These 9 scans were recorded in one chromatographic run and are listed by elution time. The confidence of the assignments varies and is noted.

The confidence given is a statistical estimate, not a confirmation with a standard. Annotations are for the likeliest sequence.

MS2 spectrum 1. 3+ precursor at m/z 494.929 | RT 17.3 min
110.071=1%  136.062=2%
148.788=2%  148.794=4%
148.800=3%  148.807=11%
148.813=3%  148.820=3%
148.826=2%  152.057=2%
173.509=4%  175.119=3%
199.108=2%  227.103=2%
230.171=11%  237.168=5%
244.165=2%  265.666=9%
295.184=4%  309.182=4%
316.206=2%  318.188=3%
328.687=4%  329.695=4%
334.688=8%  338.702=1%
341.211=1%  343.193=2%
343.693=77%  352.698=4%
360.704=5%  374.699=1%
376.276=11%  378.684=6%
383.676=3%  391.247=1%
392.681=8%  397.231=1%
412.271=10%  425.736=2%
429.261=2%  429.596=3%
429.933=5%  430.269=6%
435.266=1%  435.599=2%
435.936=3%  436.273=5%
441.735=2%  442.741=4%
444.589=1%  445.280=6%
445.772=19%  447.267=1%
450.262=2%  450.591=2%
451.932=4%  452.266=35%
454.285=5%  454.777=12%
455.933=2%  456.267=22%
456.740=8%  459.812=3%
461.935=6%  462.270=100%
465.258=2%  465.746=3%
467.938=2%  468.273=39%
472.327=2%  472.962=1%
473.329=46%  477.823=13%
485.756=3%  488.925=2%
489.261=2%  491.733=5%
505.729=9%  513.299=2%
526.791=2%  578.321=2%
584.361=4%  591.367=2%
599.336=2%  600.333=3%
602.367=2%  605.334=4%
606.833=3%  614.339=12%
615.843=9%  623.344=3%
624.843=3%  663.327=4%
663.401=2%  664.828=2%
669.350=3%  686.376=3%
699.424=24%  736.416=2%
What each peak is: y1 +K[TMT6plex] at 376.276, y2 +P at 473.329, y2++ at 237.168, y3 +E at 602.367, y4 +P at 699.424, b3++ +[TMT6plex]-GSR at 265.666, b4++ +S at 309.182, b5++ +S[Phospho] at 392.681, b7++ +PE at 505.729, y3-H2O at 584.361, y4-H2O++ at 341.211, b3-NH3 at 513.299, b4-NH3 at 600.333, b5-H3PO4 at 686.376, b5-H3PO4++ at 343.693, b5-H2O++ at 383.676, b7-H3PO4++ at 456.740, precursor-H3PO4+++ at 462.270, precursor-H2O+++ at 488.925, internal PE-CO at 199.108, internal PE at 227.103, cleaved tag at 230.171, precursor-H2O+++ M+1 at 489.261
What it could be:
#1 [TMT6plex]-GSRSS[Phospho]PEPK[TMT6plex] - 95%
Source protein: Serine/arginine repetitive matrix protein 2 (SRRM2, Q9UQ35)
Residues: 1671-1679
Precursor neutral mass: 1481.765 Da

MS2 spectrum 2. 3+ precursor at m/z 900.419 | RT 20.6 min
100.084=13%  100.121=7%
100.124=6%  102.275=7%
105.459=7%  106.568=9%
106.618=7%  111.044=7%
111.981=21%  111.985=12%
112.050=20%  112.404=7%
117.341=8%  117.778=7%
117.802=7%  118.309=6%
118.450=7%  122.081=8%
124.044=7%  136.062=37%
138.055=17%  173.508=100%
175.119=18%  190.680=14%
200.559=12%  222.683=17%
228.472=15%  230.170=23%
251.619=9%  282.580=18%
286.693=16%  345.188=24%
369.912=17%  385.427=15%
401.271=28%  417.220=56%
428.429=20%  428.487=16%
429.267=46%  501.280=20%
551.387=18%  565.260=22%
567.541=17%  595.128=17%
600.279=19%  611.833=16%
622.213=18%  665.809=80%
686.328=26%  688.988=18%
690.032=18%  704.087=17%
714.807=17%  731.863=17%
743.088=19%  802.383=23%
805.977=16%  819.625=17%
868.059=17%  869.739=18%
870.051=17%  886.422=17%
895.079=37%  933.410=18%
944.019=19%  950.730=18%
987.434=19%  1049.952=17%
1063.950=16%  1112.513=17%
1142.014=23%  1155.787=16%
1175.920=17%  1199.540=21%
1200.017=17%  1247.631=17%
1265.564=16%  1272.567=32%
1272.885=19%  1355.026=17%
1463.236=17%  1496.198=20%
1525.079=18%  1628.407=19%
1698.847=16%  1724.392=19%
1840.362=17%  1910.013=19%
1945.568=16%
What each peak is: y1 +R at 175.119, y3 +NQ at 417.220, y11++ at 665.809, y18++ at 987.434, y23++ at 1200.017, b3 +[TMT6plex]-AGA at 429.267, b21++ at 1142.014, y10-NH3 at 1199.540, y10-NH3++ at 600.279, y12-NH3++ at 714.807, a3 at 401.271, cleaved tag at 230.170
What it could be:
#1 [TMT6plex]-AGAPAEEGAEAADNQREEAADNQR - 90%
Source protein: Coiled-coil domain-containing protein 8 (CCDC8, Q9H0W5)
Residues: 345-368
Precursor neutral mass: 2698.235 Da

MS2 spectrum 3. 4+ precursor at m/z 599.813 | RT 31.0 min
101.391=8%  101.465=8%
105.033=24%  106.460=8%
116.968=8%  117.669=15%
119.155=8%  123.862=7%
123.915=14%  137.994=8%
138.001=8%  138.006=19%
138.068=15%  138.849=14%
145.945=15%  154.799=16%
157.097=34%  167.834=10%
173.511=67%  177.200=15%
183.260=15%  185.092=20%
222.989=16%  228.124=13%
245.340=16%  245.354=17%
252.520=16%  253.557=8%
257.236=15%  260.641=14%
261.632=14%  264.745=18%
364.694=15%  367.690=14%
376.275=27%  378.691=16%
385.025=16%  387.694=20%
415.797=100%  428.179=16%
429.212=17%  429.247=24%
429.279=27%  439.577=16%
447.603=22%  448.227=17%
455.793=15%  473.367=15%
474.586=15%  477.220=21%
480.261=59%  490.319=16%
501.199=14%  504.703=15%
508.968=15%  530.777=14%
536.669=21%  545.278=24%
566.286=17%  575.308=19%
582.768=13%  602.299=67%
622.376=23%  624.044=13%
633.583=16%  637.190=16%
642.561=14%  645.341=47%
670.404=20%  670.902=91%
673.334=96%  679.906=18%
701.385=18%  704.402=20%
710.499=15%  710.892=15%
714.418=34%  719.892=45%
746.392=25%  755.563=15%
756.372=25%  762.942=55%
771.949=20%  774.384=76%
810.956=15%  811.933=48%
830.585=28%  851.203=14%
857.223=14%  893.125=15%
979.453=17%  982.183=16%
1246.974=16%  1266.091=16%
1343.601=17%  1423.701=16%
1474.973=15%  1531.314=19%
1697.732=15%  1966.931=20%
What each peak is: y1 +K[TMT6plex] at 376.275, y3 +PK[TMT6plex] at 830.585, y3++ at 415.797, y8++ at 719.892, y8+++ at 480.261, y10++ +PS at 811.933, y11+++ +T at 575.308, b3 +[TMT6plex]-AED at 545.278, b4 +G at 602.299, b5 +A at 673.334, b6 +T at 774.384, y7-H3PO4++ at 622.376, y8-H3PO4++ at 670.902, y8-H2O++ at 710.892, y9-H3PO4++ at 714.418, y10-H3PO4++ at 762.942, b6-H2O at 756.372, a5 at 645.341, a6 at 746.392, internal PSNE at 428.179
What it could be:
#1 [TMT6plex]-AEDGATPSPSNET[Phospho]PK[TMT6plex]K[TMT6plex] - 75%
#2 [TMT6plex]-AEDGATPSPS[Phospho]NETPK[TMT6plex]K[TMT6plex] - 20%
Source protein: Myristoylated alanine-rich C-kinase substrate (MARCKS, P29966)
Residues: 138-153
Precursor neutral mass: 2395.223 Da

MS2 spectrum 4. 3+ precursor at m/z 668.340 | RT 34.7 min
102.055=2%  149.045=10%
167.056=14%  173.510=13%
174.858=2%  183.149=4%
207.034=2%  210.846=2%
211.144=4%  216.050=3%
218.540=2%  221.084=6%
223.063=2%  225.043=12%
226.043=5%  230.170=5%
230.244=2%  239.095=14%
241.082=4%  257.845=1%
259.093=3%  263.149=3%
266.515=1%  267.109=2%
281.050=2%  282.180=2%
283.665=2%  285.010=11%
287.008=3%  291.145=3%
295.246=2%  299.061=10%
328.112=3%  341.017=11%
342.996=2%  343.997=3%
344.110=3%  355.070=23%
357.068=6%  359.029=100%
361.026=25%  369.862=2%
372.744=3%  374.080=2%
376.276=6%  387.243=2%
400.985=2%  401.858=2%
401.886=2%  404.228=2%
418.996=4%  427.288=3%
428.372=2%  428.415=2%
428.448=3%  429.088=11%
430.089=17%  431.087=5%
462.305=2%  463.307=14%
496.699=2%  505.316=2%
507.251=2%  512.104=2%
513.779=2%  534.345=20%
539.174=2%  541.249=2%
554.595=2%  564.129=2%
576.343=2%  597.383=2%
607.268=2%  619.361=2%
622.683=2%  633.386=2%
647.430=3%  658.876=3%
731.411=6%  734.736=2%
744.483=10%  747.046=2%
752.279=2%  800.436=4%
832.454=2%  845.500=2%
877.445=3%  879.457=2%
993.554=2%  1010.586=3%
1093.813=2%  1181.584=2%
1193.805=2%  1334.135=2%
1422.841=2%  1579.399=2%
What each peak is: y1 +K[TMT6plex] at 376.276, y2 +S at 463.307, y3 +A at 534.345, y4 +L at 647.430, y5 +P at 744.483, y5++ at 372.744, b2 +[Acetyl]-SE at 259.093, b6 at 877.445, b2-H2O at 241.082, b3-H2O at 328.112, a1 at 102.055, cleaved tag at 230.170
What it could be:
#1 [Acetyl]-SESSSK[TMT6plex]SS[Phospho]QPLASK[TMT6plex] - 55%
#2 [Acetyl]-SESSSK[TMT6plex]S[Phospho]SQPLASK[TMT6plex] - 30%
Source protein: High mobility group protein HMG-I/HMG-Y (HMGA1, P17096)
Residues: 2-15
Precursor neutral mass: 2001.998 Da

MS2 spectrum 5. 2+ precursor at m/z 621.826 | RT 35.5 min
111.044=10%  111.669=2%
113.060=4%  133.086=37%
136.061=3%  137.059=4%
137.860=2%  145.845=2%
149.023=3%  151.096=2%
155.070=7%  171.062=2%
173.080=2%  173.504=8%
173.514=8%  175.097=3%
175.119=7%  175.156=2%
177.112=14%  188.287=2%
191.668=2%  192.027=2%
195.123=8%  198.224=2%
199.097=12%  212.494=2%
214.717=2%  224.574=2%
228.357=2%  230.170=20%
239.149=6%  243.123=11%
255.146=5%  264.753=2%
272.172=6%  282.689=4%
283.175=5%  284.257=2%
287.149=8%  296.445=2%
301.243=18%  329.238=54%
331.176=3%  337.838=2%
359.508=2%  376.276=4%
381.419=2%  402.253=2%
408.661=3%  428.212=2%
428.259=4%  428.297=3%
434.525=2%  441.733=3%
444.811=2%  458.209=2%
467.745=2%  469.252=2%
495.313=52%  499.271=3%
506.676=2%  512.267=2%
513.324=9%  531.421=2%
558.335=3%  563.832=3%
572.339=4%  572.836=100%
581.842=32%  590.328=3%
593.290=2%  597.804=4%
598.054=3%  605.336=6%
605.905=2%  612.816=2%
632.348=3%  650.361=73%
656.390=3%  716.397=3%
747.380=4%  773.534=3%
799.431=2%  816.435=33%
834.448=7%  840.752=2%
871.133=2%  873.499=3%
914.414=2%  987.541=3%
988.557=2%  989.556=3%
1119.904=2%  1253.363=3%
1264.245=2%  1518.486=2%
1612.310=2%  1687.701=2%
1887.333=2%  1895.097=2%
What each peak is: y1 +R at 175.119, y2 +P at 272.172, y6 at 650.361, y8 +PS[Phospho] at 914.414, b1 +[TMT6plex]-V at 329.238, b3 +PS[Phospho] at 593.290, y2-NH3 at 255.146, y6-H2O at 632.348, y8-H3PO4 at 816.435, b3-H3PO4 at 495.313, b7-H3PO4 at 873.499, a1 at 301.243, precursor-H3PO4++ at 572.836, precursor-H2O++ at 612.816, cleaved tag at 230.170
What it could be:
#1 [TMT6plex]-VPS[Phospho]PPPSPR - 90%
Source protein: Pleckstrin homology domain-containing family G member 5 (PLEKHG5, O94827)
Residues: 849-857
Precursor neutral mass: 1241.637 Da

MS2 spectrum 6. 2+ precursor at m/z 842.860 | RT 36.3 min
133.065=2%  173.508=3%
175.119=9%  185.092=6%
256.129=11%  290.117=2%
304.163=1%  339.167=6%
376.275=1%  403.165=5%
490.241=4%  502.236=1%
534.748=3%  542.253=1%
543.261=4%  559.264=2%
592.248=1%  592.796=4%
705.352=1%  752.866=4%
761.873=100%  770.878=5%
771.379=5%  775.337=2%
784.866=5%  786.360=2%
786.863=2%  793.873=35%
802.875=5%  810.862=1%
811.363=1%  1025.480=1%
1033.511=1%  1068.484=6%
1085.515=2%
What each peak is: y1 +R at 175.119, y2 +E at 304.163, y3 +W at 490.241, y9++ at 592.248, b2 +[Acetyl]-AA at 185.092, b3 +A at 256.129, b4 +M[Oxidation] at 403.165, b5 +V at 502.236, y4-H3PO4 at 559.264, y6-H3PO4 at 775.337, y9-H3PO4 at 1085.515, y9-H3PO4++ at 543.261, y10-H3PO4++ at 592.796, b4-CH4SO at 339.167, precursor-H3PO4++ at 793.873, precursor-CH4SO++ at 810.862, internal AAM[Oxidation] at 290.117, precursor-CH4SO++ M+1 at 811.363
What it could be:
#1 [Acetyl]-AAAM[Oxidation]VPGRSES[Phospho]WER - 80%
#2 [Acetyl]-AAAM[Oxidation]VPGRS[Phospho]ESWER - 15%
Source protein: 5-hydroxymethyl-dUMP N-hydrolase (DNPH1, O43598)
Residues: 2-15
Precursor neutral mass: 1683.705 Da

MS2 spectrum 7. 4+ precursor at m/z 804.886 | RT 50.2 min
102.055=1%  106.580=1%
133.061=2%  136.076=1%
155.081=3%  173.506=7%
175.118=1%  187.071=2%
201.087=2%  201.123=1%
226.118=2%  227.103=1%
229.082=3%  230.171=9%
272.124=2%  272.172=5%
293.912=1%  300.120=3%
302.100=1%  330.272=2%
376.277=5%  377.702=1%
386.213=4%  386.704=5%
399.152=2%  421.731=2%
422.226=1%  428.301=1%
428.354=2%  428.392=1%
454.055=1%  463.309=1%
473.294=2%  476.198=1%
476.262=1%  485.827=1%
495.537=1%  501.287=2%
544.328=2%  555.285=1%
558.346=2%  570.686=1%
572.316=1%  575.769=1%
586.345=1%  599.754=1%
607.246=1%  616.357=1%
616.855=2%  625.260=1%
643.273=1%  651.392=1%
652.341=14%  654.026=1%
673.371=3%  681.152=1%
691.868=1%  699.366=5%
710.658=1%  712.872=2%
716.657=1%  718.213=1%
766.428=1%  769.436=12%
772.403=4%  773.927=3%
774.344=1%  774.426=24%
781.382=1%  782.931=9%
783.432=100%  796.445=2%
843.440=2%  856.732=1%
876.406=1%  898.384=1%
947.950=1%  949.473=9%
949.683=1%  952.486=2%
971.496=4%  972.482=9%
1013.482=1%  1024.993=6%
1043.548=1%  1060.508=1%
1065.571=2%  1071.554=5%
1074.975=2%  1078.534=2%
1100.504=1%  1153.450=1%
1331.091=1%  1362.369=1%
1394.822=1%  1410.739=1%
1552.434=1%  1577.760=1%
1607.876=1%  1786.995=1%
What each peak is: y1 +R at 175.118, y2 +P at 272.172, y5 +PGE at 555.285, y6 +P at 652.341, y7 +E at 781.382, y9 +PA at 949.473, y13++ at 712.872, b2 +[Acetyl]-AD at 229.082, b3 +A at 300.120, b5++ +NK[TMT6plex] at 386.213, b6++ +A at 421.731, b7 +E at 971.496, y10-NH3 at 1060.508, y19-H3PO4++ at 947.950, y21-H3PO4++ at 1024.993, b5-NH3++ at 377.702, a2 at 201.087, a3 at 272.124, immonium E at 102.055, cleaved tag at 230.171
What it could be:
#1 [Acetyl]-ADANK[TMT6plex]AEVPGATGGDS[Phospho]PHLQPAEPPGEPR - 85%
#2 [Acetyl]-ADANK[TMT6plex]AEVPGAT[Phospho]GGDSPHLQPAEPPGEPR - 10%
Source protein: Myelin expression factor 2 (MYEF2, Q9P2K5)
Residues: 2-30
Precursor neutral mass: 3215.515 Da

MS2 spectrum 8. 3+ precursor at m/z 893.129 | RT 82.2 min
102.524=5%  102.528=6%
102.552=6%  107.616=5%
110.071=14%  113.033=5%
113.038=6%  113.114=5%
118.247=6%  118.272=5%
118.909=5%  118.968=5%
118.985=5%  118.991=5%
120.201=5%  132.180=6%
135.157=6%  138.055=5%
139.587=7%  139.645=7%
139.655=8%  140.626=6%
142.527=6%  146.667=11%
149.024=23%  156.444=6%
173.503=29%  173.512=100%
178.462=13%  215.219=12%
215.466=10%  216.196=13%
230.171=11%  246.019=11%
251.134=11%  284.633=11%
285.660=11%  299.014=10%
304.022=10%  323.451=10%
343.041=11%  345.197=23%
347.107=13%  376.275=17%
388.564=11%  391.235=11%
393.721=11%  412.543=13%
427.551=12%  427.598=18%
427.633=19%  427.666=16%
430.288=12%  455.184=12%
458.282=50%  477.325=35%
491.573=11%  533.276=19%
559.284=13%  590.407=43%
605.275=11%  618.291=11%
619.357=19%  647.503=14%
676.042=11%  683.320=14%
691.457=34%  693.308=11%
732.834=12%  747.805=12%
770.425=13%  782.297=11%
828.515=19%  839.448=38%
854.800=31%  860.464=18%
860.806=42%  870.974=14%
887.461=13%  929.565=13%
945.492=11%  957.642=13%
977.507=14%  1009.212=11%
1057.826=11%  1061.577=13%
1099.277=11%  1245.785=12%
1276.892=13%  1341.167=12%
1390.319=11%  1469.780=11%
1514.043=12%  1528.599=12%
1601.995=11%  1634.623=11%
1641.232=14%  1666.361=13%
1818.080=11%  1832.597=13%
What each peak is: y1 +K[TMT6plex] at 376.275, y2 +T at 477.325, y3 +I at 590.407, y4 +T at 691.457, y5 +H at 828.515, y6 +T at 929.565, y13++ at 870.974, b1 +[TMT6plex]-D at 345.197, b2 +I at 458.282, b5 +PTN at 770.425, y17-H3PO4++ at 1061.577, b6-H3PO4 at 839.448, a2 at 430.288, precursor-H3PO4+++ at 860.464, precursor-NH3+++ at 887.461, immonium H at 110.071, cleaved tag at 230.171
What it could be:
#1 [TMT6plex]-DIPTNS[Phospho]PELEETLTHTITK[TMT6plex] - 98%
Source protein: Kininogen-1 (KNG1, P01042)
Residues: 270-288
Precursor neutral mass: 2676.365 Da

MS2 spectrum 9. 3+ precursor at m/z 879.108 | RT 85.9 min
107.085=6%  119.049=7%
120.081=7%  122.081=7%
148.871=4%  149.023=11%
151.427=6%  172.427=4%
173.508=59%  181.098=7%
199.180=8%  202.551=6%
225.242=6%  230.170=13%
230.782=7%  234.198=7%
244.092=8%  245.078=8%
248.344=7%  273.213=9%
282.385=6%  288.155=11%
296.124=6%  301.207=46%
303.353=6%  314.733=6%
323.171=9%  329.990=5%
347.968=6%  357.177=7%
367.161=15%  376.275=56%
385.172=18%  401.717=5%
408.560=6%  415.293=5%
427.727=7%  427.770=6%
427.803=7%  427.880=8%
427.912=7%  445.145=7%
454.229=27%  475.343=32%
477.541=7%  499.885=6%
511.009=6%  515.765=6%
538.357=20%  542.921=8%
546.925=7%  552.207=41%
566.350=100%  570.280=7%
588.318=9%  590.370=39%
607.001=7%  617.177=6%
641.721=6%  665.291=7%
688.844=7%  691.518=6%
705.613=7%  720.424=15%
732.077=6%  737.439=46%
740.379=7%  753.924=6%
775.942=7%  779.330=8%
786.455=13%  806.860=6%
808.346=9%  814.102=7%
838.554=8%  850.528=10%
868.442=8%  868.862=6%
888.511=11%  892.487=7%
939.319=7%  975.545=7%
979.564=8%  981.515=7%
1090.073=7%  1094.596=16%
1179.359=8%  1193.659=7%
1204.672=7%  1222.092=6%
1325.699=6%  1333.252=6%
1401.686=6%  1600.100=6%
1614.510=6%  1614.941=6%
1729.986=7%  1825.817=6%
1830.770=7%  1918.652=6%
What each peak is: y1 +K[TMT6plex] at 376.275, y2 +V at 475.343, y3 +D at 590.370, y4 +F at 737.439, y5 +L at 850.528, y6 +E at 979.564, y7 +D at 1094.596, y8 +V at 1193.659, b1 +[TMT6plex]-A at 301.207, b4 +PPA at 566.350, b6 +PG at 720.424, b8 +PA at 888.511, b9 +S at 975.545, a1 at 273.213, a4 at 538.357, internal PAPG at 323.171, immonium F at 120.081, cleaved tag at 230.170
What it could be:
#1 [TMT6plex]-APPAPGPASGGS[Phospho]GEVDELFDVK[TMT6plex] - 85%
#2 [TMT6plex]-APPAPGPAS[Phospho]GGSGEVDELFDVK[TMT6plex] - 15%
Source protein: Coatomer subunit epsilon (COPE, O14579)
Residues: 2-23
Precursor neutral mass: 2634.302 Da

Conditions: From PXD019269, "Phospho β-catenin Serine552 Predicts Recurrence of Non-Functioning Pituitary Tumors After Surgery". The biological material was derived from Homo sapiens. Phosphoproteomic comparison of non-functioning pituitary neuroendocrine tumours grouped as non-invasive/non-recurrent, invasive and recurrent, aiming to find phosphorylation markers of recurrence after surgery. Tumour lysates were pooled per subgroup, TMT 4-plex labelled, combined, fractionated into 12 fractions and each fraction run in duplicate. SDS lysis of frozen tumour tissue, pooling per subgroup, trypsin digestion, TMT 4-plex labelling, basic pH RP fractionation into 12 fractions, TiO2 phosphopeptide enrichment; nanoLC-MS/MS on Orbitrap Fusion/Velos, HCD, data-dependent. The proteins had been digested by trypsin. Fragmented using HCD.